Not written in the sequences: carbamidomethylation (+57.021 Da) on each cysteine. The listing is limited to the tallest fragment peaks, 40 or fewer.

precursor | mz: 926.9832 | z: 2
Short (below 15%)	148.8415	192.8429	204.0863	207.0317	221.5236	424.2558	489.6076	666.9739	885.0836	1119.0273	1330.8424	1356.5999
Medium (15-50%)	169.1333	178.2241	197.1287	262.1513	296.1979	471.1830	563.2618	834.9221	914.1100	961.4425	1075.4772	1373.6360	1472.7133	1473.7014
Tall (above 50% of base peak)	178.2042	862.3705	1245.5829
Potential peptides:
1. AIPVVQGLNVPSDWDSR (firm, 99%)
Modifications: none
Elemental formula: C82H129N23O26
Calculated monoisotopic mass: 1851.9479 Da
Error: +2.1 ppm
Intensity explained: 60%
Bond coverage: 9 of 16
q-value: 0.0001
From protein: Osteopontin isoform a (SPP1, F7F5M6)
Protein positions: 204-220
Neutral mass: 1851.952 Da
Residues the ladder does not order: A1-I2, P3-V4, G7-L8, P11-D13, W14-D15, S16-R17
Interpreted peaks: 169.1333 [internal PV-28]; 197.1287 [internal PV]; 262.1513 [y(2)]; 296.1979 [internal PVV]; 424.2558 [internal PVVQ]; 563.2618 [y(4)]; 834.9221 [y(15)(2+)]; 862.3705 [y(7)]; 961.4425 [y(8)]; 1075.4772 [y(9)]; 1245.5829 [y(11)]; 1356.5999 [y(12)-17]; 1373.6360 [y(12)]; 1472.7133 [y(13)]

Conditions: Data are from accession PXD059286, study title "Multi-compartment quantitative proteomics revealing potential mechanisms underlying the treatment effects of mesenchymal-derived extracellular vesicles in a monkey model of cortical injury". Species sampled: Macaca mulatta. The sample: material: depleted plasma; health: cortical injury of primary motor cortex; time: 14 days after injury (before second infusion). The proteins were cleaved with trypsin. MS2 spectra: HCD, acquired on Orbitrap Fusion Lumos.